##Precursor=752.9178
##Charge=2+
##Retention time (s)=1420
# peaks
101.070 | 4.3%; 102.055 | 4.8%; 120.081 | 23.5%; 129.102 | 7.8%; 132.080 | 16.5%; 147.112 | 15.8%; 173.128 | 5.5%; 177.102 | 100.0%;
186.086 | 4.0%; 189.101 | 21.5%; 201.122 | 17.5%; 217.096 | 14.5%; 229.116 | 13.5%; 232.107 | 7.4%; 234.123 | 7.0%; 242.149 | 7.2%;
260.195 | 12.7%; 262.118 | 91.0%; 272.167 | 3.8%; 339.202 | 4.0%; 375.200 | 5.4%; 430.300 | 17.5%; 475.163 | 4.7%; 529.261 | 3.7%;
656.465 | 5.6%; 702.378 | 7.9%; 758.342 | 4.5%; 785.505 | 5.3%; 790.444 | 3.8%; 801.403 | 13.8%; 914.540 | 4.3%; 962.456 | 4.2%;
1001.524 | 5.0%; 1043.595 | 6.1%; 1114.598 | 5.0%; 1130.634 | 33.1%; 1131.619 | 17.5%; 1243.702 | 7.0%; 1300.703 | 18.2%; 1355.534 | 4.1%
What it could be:
1. (+57.02)-FGLSEEELLGLLK (prob. 70%)
Annotation: y1 +K (147.112), y2 +L (260.195), y4 +GL (430.300), y6 +LL (656.465), y7 +E (785.505), y8 +E (914.540), y9 +E (1043.595), y10 +S (1130.634), y11 +L (1243.702), y12 +G (1300.703), b2 +(+57.02)-FG (262.118), b3 +L (375.200), b8 (962.456), y1-H2O (129.102), a1 (177.102), a2 (234.123), internal LS-CO (173.128), internal LS (201.122), internal SEEE (475.163), E immonium (102.055), F immonium (120.081)

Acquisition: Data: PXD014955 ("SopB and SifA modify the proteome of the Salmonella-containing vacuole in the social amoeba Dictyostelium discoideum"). The study's record names Dictyostelium discoideum and Salmonella enterica subsp. enterica serovar Typhimurium str. 14028S. The study asks how the Salmonella Typhimurium effectors SopB and SifA remodel the Salmonella-containing vacuole in the amoeba Dictyostelium discoideum. Fractions enriched in the vacuoles were isolated from amoebae infected with wild-type, sopB or sifA bacteria and analysed by gel-fractionated shotgun proteomics. Recorded for this sample: fraction: gel slice 3. Proteolysis: trypsin. Instrument: Q Exactive, HCD.